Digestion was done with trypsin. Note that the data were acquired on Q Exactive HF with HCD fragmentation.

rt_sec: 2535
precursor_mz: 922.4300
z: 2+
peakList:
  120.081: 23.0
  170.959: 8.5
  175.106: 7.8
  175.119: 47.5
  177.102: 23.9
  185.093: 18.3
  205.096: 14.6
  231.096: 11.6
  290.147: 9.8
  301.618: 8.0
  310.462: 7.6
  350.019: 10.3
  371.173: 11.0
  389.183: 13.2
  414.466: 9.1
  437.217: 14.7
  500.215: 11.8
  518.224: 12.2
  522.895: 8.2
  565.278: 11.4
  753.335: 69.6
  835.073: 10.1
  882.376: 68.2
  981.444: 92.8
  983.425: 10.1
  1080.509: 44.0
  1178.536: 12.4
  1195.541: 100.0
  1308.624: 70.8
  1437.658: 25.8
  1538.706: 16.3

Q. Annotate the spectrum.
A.
mz,ion
175.119,y1 +R
290.147,y2 +D
437.217,y3 +F
565.278,y4 +Q
753.335,y6 +GM
882.376,y7 +E
981.444,y8 +V
1080.509,y9 +V
1195.541,y10 +D
1308.624,y11 +L
1437.658,y12 +E
1538.706,y13 +T
205.096,b2 +GF
1178.536,y10-17
389.183,b4-18
518.224,b5-18
177.102,a2
231.096,int. TE
120.081,imm F

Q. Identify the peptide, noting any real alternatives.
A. {"GFTTELDVVEGMQFDR": 0.99}

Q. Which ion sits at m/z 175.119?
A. m/z 175.119, ion y1, the last residue (R), charge 1+.

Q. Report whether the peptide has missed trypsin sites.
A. The peptide contains none.

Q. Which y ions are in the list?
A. y1, y2, y3, y4, y6, y7, y8, y9, y10, y11, y12 and y13.